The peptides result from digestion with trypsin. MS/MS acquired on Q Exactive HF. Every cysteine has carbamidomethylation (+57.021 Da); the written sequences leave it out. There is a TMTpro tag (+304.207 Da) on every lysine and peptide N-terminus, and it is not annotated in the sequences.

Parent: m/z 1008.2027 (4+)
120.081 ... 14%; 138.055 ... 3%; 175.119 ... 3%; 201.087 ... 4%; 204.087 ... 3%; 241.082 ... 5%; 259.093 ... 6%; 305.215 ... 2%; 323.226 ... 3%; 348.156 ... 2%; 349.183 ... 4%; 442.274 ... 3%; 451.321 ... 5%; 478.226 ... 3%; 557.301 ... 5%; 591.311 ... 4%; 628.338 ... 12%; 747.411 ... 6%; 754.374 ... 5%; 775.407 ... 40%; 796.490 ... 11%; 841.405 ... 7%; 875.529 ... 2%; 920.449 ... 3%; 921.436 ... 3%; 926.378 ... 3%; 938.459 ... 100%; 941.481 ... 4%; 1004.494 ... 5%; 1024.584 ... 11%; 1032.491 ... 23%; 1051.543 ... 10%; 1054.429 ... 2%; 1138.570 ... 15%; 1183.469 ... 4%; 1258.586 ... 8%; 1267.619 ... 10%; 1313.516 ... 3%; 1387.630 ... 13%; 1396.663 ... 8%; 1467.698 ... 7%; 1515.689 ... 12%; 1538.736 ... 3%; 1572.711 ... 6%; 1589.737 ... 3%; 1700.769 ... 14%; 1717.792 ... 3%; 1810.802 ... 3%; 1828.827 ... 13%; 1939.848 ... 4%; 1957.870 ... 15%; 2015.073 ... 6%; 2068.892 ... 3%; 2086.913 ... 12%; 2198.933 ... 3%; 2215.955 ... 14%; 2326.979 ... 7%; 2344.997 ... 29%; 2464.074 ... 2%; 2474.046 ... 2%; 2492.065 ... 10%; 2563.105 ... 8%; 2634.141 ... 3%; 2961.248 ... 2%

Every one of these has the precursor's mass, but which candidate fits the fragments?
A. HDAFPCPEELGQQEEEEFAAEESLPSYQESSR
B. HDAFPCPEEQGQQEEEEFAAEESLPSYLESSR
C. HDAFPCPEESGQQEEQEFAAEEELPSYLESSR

The answer is HDAFPCPEEQGQQEEEEFAAEESLPSYLESSR, option B.

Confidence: very high
Peak identities: 175.119 (y1) | 349.183 (y3) | 478.226 (y4) | 591.311 (y5) | 754.374 (y6) | 841.405 (y7) | 938.459 (y8) | 1051.543 (y9) | 1138.570 (y10) | 1267.619 (y11) | 1396.663 (y12) | 1467.698 (y13) | 1538.736 (y14) | 442.274 (b1) | 557.301 (b2) | 628.338 (b3) | 775.407 (b4) | 1032.491 (b6) | 1258.586 (b8) | 1387.630 (b9) | 1515.689 (b10) | 1572.711 (b11) | 1700.769 (b12) | 1828.827 (b13) | 1957.870 (b14) | 2086.913 (b15) | 2215.955 (b16) | 2344.997 (b17) | 2492.065 (b18) | 2563.105 (b19) | 2634.141 (b20) | 920.449 (y8-H2O) | 921.436 (y8-NH3) | 1810.802 (b13-H2O) | 1939.848 (b14-H2O) | 2068.892 (b15-H2O) | 2198.933 (b16-NH3) | 2326.979 (b17-H2O) | 2474.046 (b18-H2O) | 2961.248 (b23-H2O) | 747.411 (a4) | 1004.494 (a6) | 2464.074 (a18) | 201.087 (internal AE) | 241.082 (internal EE-H2O) | 259.093 (internal EE) | 348.156 (internal EFA) | 120.081 (immonium F) | 305.215 (cleaved tag)